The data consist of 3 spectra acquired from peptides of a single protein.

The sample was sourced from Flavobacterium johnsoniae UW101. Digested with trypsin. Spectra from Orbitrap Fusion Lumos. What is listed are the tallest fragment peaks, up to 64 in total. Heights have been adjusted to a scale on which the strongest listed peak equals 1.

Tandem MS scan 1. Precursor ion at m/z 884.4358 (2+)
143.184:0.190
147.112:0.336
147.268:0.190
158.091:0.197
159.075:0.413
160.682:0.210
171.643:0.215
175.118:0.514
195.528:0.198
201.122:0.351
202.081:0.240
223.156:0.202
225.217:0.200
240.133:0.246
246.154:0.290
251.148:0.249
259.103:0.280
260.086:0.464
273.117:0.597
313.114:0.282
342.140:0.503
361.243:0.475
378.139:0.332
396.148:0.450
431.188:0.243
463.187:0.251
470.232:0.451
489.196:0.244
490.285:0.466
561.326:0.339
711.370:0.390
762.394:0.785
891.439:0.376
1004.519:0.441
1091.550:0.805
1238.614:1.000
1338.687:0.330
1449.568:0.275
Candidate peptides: {"TGNSAVFSLESNAETLK": 0.99}
Labelled peaks: 147.112 y1, 361.243 y3, 490.285 y4, 561.326 y5, 762.394 y7, 891.439 y8, 1004.519 y9, 1091.550 y10, 1238.614 y11, 159.075 b2, 273.117 b3, 431.188 b5, 342.140 b4-H2O, 201.122 int. SL, 202.081 int. NS, 259.103 int. GNS

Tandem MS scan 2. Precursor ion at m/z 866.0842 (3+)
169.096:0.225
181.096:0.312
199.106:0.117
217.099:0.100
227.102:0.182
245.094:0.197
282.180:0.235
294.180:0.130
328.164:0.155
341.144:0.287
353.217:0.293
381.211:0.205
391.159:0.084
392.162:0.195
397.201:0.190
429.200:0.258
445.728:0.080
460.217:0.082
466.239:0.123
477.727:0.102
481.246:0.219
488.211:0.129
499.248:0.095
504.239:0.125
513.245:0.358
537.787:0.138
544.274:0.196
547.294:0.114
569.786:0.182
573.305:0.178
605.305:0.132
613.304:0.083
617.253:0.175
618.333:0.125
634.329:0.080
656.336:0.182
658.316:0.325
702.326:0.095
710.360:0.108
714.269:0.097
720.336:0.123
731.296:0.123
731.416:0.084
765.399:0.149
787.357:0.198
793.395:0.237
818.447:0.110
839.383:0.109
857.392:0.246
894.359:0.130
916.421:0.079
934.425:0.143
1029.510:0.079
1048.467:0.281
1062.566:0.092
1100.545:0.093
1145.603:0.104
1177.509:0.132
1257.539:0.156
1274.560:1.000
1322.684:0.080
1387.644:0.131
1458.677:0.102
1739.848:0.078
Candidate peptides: {"M(ox)PFSIGAHPAIALPENFENYSFK": 0.99}
Labelled peaks: 294.180 y2, 381.211 y3, 544.274 y4, 658.316 y5, 787.357 y6, 934.425 y7, 1048.467 y8, 1177.509 y9, 1274.560 y10, 1387.644 y11, 1458.677 y12, 1739.848 y15, 245.094 b2, 392.162 b3, 720.336 b7, 857.392 b8, 429.200 b8++, 477.727 b9++, 513.245 b10++, 569.786 b11++, 605.305 b12++, 1322.684 b13, 916.421 y7-H2O, 1257.539 y10-NH3, 181.096 b2-CH4SO, 328.164 b3-CH4SO, 656.336 b7-CH4SO, 702.326 b7-H2O, 793.395 b8-CH4SO, 839.383 b8-H2O, 504.239 b10-H2O++, 1145.603 b12-CH4SO, 217.099 a2, 169.096 int. PA, 199.106 int. PE-CO, 227.102 int. PE, 282.180 int. PAI, 341.144 int. PEN, 353.217 int. PAIA, 391.159 int. ENF, 488.211 int. PENF, 617.253 int. PENFE, 731.296 int. PENFEN

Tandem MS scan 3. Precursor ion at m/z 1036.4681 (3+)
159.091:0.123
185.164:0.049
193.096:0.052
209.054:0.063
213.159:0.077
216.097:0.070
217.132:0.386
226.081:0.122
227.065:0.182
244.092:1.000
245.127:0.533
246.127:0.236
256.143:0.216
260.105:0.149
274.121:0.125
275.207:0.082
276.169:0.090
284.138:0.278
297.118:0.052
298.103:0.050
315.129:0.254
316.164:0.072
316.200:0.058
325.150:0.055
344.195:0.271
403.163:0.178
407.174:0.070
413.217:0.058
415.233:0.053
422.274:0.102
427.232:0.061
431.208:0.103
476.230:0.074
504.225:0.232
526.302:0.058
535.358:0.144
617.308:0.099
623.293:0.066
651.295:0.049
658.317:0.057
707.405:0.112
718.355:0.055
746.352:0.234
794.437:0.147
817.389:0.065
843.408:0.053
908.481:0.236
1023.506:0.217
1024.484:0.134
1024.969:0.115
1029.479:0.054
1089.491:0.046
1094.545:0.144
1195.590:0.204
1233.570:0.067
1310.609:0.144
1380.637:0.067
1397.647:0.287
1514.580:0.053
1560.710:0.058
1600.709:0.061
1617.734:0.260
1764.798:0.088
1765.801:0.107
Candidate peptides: {"DQAPFVC(cam)IEPWFGYSDTADNSGDLFKK": 0.99}
Labelled peaks: 275.207 y2, 422.274 y3, 535.358 y4, 707.405 y6, 794.437 y7, 908.481 y8, 1023.506 y9, 1094.545 y10, 1195.590 y11, 1310.609 y12, 1397.647 y13, 1560.710 y14, 1617.734 y15, 1764.798 y16, 244.092 b2, 315.129 b3, 658.317 b6, 1600.709 y15-NH3, 226.081 b2-H2O, 227.065 b2-NH3, 297.118 b3-H2O, 298.103 b3-NH3, 216.097 a2, 217.132 int. PF-CO, 245.127 int. PF, 246.127 int. C(cam)I-CO, 256.143 int. PW-CO, 260.105 int. VC(cam), 274.121 int. C(cam)I, 276.169 int. FK, 284.138 int. PW, 316.164 int. APF, 344.195 int. PFV, 403.163 int. C(cam)IE, 407.174 int. FVC(cam), 415.233 int. APFV, 431.208 int. PWF, 504.225 int. PFVC(cam), 617.308 int. PFVC(cam)I, 746.352 int. PFVC(cam)IE, 159.091 imm(W), 1765.801 y16 iso1

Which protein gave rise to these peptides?
Aldose 1-epimerase (Fjoh_3438, A5FEB3).

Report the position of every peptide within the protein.
TGNSAVFSLESNAETLK (86-102), MPFSIGAHPAIALPENFENYSFK (135-157), DQAPFVCIEPWFGYSDTADNSGDLFKK (236-262).

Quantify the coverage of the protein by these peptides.
Of the 284 residues in the protein, the peptides cover 67, or 24%.